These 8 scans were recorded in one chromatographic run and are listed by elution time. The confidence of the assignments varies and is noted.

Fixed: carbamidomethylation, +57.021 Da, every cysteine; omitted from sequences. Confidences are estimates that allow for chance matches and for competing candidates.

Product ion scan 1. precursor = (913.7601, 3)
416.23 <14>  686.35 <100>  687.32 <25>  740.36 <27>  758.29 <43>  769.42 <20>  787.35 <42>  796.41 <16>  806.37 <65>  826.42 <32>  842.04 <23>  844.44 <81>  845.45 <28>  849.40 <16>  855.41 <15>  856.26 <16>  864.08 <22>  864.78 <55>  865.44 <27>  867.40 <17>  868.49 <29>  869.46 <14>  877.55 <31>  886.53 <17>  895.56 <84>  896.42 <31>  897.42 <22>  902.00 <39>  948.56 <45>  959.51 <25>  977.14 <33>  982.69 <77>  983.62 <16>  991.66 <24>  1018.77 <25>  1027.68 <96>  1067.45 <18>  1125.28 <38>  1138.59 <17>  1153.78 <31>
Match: ASDAAGPSTPGGGAAGGGSGAAGAAAGTPGSAAAGR
Assignment confidence: tentative, 60%
Precursor neutral mass: 2738.258 Da
Explained peaks:
416.23 b5
686.35 y8
687.32 y8 isotope
740.36 b9-H2O
758.29 b9 or y20(2+)
787.35 y9
842.04 b23(2+)
844.44 y10
845.45 y10 isotope
855.41 b10
868.49 b24-H2O(2+)
877.55 b24(2+)
948.56 b26(2+)
977.14 b27(2+)
991.66 y27(2+)
1027.68 b28(2+)

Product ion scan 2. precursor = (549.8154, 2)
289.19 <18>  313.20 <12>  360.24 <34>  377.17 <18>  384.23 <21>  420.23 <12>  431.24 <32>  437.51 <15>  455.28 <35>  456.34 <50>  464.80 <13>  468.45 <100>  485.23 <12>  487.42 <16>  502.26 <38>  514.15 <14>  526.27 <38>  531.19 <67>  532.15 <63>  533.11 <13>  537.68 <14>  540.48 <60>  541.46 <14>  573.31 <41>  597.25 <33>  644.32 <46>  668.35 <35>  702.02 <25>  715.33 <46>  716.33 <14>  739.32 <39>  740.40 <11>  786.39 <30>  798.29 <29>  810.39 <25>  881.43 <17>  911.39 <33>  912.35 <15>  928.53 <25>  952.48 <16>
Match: AVAAAAAAAAAAAK
Assignment confidence: confident, 99%
Formula: C47H83N15O15
Monoisotopic mass: 1097.6193 Da
Error: -2.8 ppm
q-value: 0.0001
Precursor neutral mass: 1097.616 Da
Explained peaks:
289.19 y3
313.20 b4
360.24 y4
384.23 b5
431.24 y5
455.28 b6
464.80 y12(2+)
485.23 y6-NH3
502.26 y6
526.27 b7
540.48 precursor-H2O(2+)
573.31 y7
597.25 b8
644.32 y8
668.35 b9
715.33 y9
716.33 y9 isotope
739.32 b10
740.40 b10 isotope
786.39 y10
810.39 b11
881.43 b12
928.53 y12
952.48 b13

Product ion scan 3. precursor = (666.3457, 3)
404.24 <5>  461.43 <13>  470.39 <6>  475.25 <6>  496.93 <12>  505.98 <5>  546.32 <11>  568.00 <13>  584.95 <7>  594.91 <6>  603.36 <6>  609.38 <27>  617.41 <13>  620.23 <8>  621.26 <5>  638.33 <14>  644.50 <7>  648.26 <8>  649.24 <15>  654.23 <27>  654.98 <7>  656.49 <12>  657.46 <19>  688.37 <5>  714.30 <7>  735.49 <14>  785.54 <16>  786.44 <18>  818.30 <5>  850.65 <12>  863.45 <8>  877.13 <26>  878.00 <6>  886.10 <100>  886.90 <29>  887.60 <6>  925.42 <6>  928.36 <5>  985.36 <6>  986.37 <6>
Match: IIAETGAGQHGVATATICAR
Assignment confidence: confident, 99%
Formula: C83H141N27O28S
Monoisotopic mass: 1996.0160 Da
Error: -0.4 ppm
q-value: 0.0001
Precursor neutral mass: 1996.015 Da
Explained peaks:
568.00 b12(2+)
620.23 y5
638.33 b7-H2O
654.23 b14(2+)
656.49 b7
735.49 y15(2+)
850.65 y17(2+)
863.45 y8
886.10 y18(2+)

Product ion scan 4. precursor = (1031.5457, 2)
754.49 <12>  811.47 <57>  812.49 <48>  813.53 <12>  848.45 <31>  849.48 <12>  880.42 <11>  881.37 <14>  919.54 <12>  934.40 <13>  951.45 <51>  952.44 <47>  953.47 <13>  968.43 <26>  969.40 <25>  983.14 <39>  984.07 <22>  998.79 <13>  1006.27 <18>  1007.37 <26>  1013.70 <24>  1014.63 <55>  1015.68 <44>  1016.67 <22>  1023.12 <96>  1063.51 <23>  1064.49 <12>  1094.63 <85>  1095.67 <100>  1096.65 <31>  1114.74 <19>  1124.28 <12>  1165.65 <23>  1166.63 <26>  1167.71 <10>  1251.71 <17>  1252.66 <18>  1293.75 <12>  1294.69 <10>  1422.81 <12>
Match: QQQQQQQAPSVGPAAAAVVR
Assignment confidence: fairly confident, 90%
Formula: C86H144N30O29
Monoisotopic mass: 2061.0715 Da
Error: +2.6 ppm
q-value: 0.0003
Precursor neutral mass: 2061.077 Da
Explained peaks:
754.49 y8
811.47 y9
880.42 b7-NH3
951.45 b8-NH3
968.43 b8
1094.63 y12
1165.65 y13
1251.71 b11
1293.75 y14
1294.69 y14 isotope

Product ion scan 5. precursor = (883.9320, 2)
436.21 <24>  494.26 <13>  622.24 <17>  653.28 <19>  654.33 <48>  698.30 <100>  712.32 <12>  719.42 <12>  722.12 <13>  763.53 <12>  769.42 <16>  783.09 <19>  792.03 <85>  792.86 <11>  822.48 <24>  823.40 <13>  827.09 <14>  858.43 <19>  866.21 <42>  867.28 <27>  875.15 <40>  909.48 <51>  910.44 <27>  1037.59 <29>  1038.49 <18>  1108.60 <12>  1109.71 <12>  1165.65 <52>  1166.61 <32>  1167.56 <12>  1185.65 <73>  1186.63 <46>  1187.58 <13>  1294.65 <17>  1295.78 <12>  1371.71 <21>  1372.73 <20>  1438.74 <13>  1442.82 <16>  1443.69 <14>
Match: AIGSGSEGAQSSLQEAFK
Assignment confidence: confident, 99%
Formula: C74H119N21O29
Monoisotopic mass: 1765.8483 Da
Error: +0.7 ppm
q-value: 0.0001
Precursor neutral mass: 1765.849 Da
Explained peaks:
494.26 y4
622.24 y5
712.32 b9-H2O
763.53 y15(2+)
783.09 y16-H2O(2+)
792.03 y16(2+)
822.48 y7
823.40 y7 isotope
858.43 b10
875.15 precursor-H2O(2+)
909.48 y8
910.44 y8 isotope
1037.59 y9
1038.49 y9 isotope
1108.60 y10
1165.65 y11
1166.61 y11 isotope
1294.65 y12
1295.78 y12 isotope
1438.74 y14

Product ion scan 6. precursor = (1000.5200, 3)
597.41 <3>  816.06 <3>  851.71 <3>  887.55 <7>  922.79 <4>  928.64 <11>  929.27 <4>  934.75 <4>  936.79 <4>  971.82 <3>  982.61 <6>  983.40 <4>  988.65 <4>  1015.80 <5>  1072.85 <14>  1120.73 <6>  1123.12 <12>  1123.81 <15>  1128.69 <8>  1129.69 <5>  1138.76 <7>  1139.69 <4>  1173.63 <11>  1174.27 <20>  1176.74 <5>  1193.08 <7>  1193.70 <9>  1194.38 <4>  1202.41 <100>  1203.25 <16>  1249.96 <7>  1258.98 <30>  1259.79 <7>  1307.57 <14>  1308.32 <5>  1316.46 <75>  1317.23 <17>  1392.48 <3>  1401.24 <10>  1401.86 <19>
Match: VVGIDLGTTNSAVAAMEGGKPTIITNAEGGR
Assignment confidence: fairly confident, 90%
Formula: C126H215N37O45S
Monoisotopic mass: 2998.5393 Da
Error: -0.4 ppm
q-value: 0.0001
Precursor neutral mass: 2998.538 Da
Explained peaks:
597.41 b6
851.71 y17(2+)
1015.80 y21(2+)
1072.85 y22(2+)
1123.12 y23(2+)
1173.63 y24(2+)
1202.41 y25(2+)
1258.98 y26(2+)
1307.57 y27-H2O(2+) or y27-NH3(2+)
1316.46 y27(2+)
1401.24 y29(2+)

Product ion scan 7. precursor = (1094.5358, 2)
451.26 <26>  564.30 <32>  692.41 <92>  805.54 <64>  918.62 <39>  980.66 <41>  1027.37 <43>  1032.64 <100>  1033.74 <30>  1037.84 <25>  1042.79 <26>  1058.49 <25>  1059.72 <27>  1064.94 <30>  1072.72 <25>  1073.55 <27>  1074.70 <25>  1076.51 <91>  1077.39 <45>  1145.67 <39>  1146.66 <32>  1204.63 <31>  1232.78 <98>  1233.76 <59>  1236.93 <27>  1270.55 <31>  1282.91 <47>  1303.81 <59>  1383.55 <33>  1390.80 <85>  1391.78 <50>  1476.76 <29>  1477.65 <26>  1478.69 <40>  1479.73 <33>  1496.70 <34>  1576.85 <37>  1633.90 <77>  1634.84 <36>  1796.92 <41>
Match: NNYYGGESASLNLIQLFER
Assignment confidence: confident, 99%
Formula: C97H146N26O32
Monoisotopic mass: 2187.0596 Da
Error: -1.2 ppm
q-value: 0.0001
Precursor neutral mass: 2187.057 Da
Explained peaks:
451.26 y3
564.30 y4
692.41 y5
805.54 y6
918.62 y7
980.66 y17(2+)
1032.64 y8
1033.74 y8 isotope
1037.84 y18(2+)
1145.67 y9
1146.66 y9 isotope
1232.78 y10
1233.76 y10 isotope
1270.55 b12
1303.81 y11
1383.55 b13
1390.80 y12
1391.78 y12 isotope
1478.69 b14-H2O
1479.73 b14-H2O isotope
1496.70 b14
1576.85 y14
1633.90 y15
1634.84 y15 isotope
1796.92 y16

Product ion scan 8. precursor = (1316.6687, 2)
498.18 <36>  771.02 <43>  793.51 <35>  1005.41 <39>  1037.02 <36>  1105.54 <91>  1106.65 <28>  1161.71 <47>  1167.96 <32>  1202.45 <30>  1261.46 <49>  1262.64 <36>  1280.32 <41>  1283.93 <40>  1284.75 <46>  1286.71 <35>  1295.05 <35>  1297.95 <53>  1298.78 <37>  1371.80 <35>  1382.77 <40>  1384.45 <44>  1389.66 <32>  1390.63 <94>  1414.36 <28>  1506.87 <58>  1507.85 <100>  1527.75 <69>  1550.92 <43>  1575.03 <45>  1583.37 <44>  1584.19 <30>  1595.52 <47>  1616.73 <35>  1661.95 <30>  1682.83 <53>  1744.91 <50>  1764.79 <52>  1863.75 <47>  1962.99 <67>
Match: ITDGALVVVDCVEGVCVQTETVLR
Assignment confidence: fairly confident, 90%
Formula: C111H190N30O39S2
Monoisotopic mass: 2631.3248 Da
Error: -0.7 ppm
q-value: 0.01
Precursor neutral mass: 2631.323 Da
Explained peaks:
1105.54 y9
1106.65 y9 isotope
1371.80 b13
1390.63 y12
1527.75 b15
1764.79 y15
1863.75 y16
1962.99 y17

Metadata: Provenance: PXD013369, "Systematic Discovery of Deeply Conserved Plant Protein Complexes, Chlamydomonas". The sample analysed here came from Chlamydomonas reinhardtii. Native lysis (liquid N2 grinding, freeze-thaw, NP40 buffer, sonication) or CelLytic PN nuclear extraction; SEC (BioSep-SEC-s4000) or mixed-bed ion exchange (PolyWAX-PolyWAX-PolyCAT); trypsin digestion (SP3 or in solution); C18 desalting; 75 min topspeed CID LC-MS/MS on Orbitrap Fusion or Fusion Lumos. The peptides result from digestion with trypsin. Fragmentation mode: CID. MS2 resolution: low (0.5 m/z tolerance).